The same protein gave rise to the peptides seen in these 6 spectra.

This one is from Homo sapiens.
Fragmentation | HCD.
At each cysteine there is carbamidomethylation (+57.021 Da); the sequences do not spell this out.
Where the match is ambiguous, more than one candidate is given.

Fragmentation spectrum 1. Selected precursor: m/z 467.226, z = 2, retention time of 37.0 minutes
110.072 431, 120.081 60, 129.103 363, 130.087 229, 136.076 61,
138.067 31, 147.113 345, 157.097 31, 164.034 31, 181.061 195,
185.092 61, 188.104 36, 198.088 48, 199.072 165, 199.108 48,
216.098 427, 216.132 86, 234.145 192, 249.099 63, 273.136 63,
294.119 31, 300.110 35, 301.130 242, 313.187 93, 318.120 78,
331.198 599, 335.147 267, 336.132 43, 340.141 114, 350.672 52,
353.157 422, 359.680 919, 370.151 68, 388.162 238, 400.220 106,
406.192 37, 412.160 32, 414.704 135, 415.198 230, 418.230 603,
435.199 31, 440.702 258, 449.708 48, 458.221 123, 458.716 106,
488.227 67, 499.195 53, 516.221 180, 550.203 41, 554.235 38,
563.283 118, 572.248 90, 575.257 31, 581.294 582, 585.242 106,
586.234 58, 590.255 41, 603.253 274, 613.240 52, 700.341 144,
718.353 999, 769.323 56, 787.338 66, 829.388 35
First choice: SQHYSPSK (99%)
Assigned peaks: y6 = 718.353, y6²⁺ = 359.680, y4 = 418.230, y3 = 331.198, y5 = 581.294, imm H = 110.072, b2 = 216.098, b3 = 353.157, y1-H2O = 129.103, y1 = 147.113, b5 = 603.253, b3-H2O = 335.147, HY internal = 301.130, HYS internal = 388.162, y7-NH3²⁺ = 415.198, y1-NH3 = 130.087, y2 = 234.145, b4 = 516.221, b2-NH3 = 199.072, y6-H2O = 700.341, y7-H2O²⁺ = 414.704, precursor-H2O²⁺ = 458.221, y5-H2O = 563.283, y4-H2O = 400.220, b5-H2O = 585.242, precursor-NH3²⁺ = 458.716, y3-H2O = 313.187, y2-H2O = 216.132, HYS-H2O internal = 370.151, a4 = 488.227, b7 = 787.338, HY-CO internal = 273.136, imm Y = 136.076, SP internal = 185.092, b7-H2O = 769.323, b4-NH3 = 499.195, y6-H2O²⁺ = 350.672, b2-H2O = 198.088, b3-NH3 = 336.132, a2 = 188.104, y7-NH3 = 829.388, SP-CO internal = 157.097, a5 = 575.257

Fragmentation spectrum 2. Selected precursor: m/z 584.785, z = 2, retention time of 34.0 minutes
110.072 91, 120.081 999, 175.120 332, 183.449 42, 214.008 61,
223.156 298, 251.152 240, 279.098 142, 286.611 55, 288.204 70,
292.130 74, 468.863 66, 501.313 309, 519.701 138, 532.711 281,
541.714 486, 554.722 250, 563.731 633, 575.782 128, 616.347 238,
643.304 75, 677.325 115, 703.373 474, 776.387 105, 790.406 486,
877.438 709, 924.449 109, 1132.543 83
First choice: SGFSSSDNVLR (99%)
Assigned peaks: imm F = 120.081, y8 = 877.438, y7 = 790.406, y6 = 703.373, y1 = 175.120, y4 = 501.313, y5 = 616.347, precursor-H2O²⁺ = 575.782, b3 = 292.130, y2 = 288.204

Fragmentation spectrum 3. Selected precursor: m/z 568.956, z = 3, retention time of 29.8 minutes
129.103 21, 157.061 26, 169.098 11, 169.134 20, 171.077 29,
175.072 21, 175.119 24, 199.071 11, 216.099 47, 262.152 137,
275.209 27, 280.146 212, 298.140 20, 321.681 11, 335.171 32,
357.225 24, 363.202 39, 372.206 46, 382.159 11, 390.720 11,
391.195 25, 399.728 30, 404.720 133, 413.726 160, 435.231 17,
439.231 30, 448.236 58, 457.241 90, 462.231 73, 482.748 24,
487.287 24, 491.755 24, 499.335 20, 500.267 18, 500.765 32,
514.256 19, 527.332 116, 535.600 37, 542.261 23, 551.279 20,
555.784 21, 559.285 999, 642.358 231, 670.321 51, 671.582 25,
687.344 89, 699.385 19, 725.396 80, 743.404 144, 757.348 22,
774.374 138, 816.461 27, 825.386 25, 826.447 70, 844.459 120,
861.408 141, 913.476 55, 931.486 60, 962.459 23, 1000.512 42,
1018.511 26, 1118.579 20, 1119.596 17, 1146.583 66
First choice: RSIGLDTTSSQPAESR (99%)
Assigned peaks: y5 = 559.285, b6 = 642.358, y5²⁺ = 280.146, b8-H2O²⁺ = 413.726, b7 = 743.404, y8 = 861.408, y7 = 774.374, y2 = 262.152, b8 = 844.459, b5 = 527.332, b9-H2O²⁺ = 457.241, y6 = 687.344, b7-H2O = 725.396, y4 = 462.231, b8-H2O = 826.447, b11 = 1146.583, b9 = 931.486, b9-H2O = 913.476, y6-NH3 = 670.321, SQ internal = 216.099, b7²⁺ = 372.206, b10-H2O = 1000.512, b7-H2O²⁺ = 363.202, y6-H2O²⁺ = 335.171, a8 = 816.461, SS-H2O internal = 157.061, b10 = 1018.511, y3 = 391.195, y1 = 175.119, b3 = 357.225, y5-NH3 = 542.261, y9 = 962.459, y7-NH3 = 757.348, SS internal = 175.072, PAE internal = 298.140, a11 = 1118.579, a5 = 499.335, b6²⁺ = 321.681, PA internal = 169.098

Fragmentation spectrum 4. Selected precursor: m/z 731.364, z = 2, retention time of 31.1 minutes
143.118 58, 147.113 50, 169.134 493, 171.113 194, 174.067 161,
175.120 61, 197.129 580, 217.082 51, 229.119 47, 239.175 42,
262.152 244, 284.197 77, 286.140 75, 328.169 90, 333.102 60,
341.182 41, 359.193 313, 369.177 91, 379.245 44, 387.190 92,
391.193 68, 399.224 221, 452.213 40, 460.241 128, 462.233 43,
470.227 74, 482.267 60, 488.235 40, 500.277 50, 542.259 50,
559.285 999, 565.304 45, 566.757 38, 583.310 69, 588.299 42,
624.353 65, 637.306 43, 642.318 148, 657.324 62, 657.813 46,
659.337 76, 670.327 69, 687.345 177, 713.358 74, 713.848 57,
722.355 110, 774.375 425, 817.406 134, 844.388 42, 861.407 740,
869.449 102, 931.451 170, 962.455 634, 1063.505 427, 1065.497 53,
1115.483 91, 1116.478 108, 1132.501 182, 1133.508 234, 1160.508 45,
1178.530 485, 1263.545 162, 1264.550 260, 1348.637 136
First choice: IGLDTTSSQPAESR (99%)
Assigned peaks: y5 = 559.285, y8 = 861.407, y9 = 962.455, y11 = 1178.530, y10 = 1063.505, y7 = 774.375, y2 = 262.152, b4 = 399.224, b2 = 171.113, y6 = 687.345, y13 = 1348.637, precursor-H2O²⁺ = 722.355, GLDT internal = 387.190, b3 = 284.197, GLD internal = 286.140, b6-H2O = 583.310, y3 = 391.193, y1 = 175.120, b5-H2O = 482.267, a2 = 143.118, DT internal = 217.082, b5 = 500.277, y5-NH3 = 542.259, LD internal = 229.119, y12-H2O²⁺ = 637.306, y4 = 462.233, y8-NH3 = 844.388
Likely also present: PVM[+15.9949]WNSAAQTPDK [z=2] - y1 = 147.113, b2 = 197.129, y3 = 359.193, y4 = 460.241, y5 = 588.299, y6 = 659.337, y8 = 817.406, y9 = 931.451

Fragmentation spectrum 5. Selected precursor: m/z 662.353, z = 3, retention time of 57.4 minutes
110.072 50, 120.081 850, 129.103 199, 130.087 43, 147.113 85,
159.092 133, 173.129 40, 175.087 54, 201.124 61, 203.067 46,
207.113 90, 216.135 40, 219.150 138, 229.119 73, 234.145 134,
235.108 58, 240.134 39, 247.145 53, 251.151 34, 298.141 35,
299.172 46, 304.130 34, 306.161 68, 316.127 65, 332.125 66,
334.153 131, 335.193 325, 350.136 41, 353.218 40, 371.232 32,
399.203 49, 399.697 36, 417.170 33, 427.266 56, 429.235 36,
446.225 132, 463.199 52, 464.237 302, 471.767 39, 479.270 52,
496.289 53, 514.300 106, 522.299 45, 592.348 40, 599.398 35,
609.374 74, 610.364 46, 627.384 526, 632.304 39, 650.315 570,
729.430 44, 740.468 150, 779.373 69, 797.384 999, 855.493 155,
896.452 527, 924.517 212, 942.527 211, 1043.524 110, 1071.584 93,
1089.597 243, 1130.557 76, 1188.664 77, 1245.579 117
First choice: KQGLSLIDSFVFWETSK (99%)
Assigned peaks: y6 = 797.384, imm F = 120.081, y5 = 650.315, y7 = 896.452, b6 = 627.384, y3 = 335.193, y4 = 464.237, b10 = 1089.597, b9-H2O = 924.517, b9 = 942.527, y1-H2O = 129.103, b8 = 855.493, b7 = 740.468, FV-CO internal = 219.150, y2 = 234.145, y4-H2O = 446.225, FW internal = 334.153, y10 = 1245.579, y8 = 1043.524, b5 = 514.300, b10-H2O = 1071.584, SF-CO internal = 207.113, y1 = 147.113, b11 = 1188.664, y9 = 1130.557, b6-H2O = 609.374, ID internal = 229.119, y6-H2O = 779.373, FW-CO internal = 306.161, DSF-H2O internal = 332.125, LS internal = 201.124, SF internal = 235.108, b4 = 427.266, b5-H2O = 496.289, FV internal = 247.145, FWE internal = 463.199, QGL internal = 299.172, DS internal = 203.067, y1-NH3 = 130.087, DSF internal = 350.136, LS-CO internal = 173.129, y2-H2O = 216.135, y5-H2O = 632.304, b9²⁺ = 471.767, b2-NH3 = 240.134, SLID internal = 429.235, GLSL internal = 371.232

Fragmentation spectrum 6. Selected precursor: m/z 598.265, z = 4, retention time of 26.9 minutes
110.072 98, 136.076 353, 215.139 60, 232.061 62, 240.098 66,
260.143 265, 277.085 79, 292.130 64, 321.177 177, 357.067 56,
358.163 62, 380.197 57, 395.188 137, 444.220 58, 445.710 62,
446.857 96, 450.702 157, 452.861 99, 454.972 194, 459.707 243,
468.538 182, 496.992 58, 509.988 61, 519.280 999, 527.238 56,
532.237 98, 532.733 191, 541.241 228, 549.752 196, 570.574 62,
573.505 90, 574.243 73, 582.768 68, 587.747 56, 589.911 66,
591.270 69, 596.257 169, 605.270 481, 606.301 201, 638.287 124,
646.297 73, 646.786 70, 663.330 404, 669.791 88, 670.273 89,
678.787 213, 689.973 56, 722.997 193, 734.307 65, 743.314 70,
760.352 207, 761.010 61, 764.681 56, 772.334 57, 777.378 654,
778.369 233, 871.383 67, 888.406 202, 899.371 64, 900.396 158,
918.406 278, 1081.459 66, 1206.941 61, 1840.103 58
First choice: ELHHESGQYQM[+15.9949]EQNGSPTSSK (99%)
Assigned peaks: y5 = 519.280, y8 = 777.378, b10²⁺ = 605.270, y7 = 663.330, imm Y = 136.076, b8 = 918.406, y5²⁺ = 260.143, b8²⁺ = 459.707, b9²⁺ = 541.241, b11²⁺ = 678.787, y8-NH3 = 760.352, y9-NH3 = 888.406, b9-NH3²⁺ = 532.733, y3 = 321.177, b10-H2O²⁺ = 596.257, b8-H2O = 900.396, b8-H2O²⁺ = 450.702, b11³⁺ = 452.861, imm H = 110.072, b9-H2O²⁺ = 532.237, b11-NH3²⁺ = 670.273, b11-H2O²⁺ = 669.791, M[+15.9949]E internal = 277.085, b5 = 646.297, b12²⁺ = 743.314, y12-NH3²⁺ = 646.786, y11²⁺ = 591.270, b9 = 1081.459, b12-H2O²⁺ = 734.307, QY internal = 292.130, b6-H2O²⁺ = 358.163, a2 = 215.139, y9-H2O²⁺ = 444.220, b3 = 380.197, b7-H2O = 772.334

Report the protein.
Raftlin-2 (RFTN2, Q52LD8).

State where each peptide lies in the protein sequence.
SQHYSPSK (162-169), ELHHESGQYQMEQNGSPTSSK (214-234), KQGLSLIDSFVFWETSK (293-309), RSIGLDTTSSQPAESR (429-444), IGLDTTSSQPAESR (431-444), SGFSSSDNVLR (472-482).

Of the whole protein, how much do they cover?
Covered: 73 of 501 residues = 15%.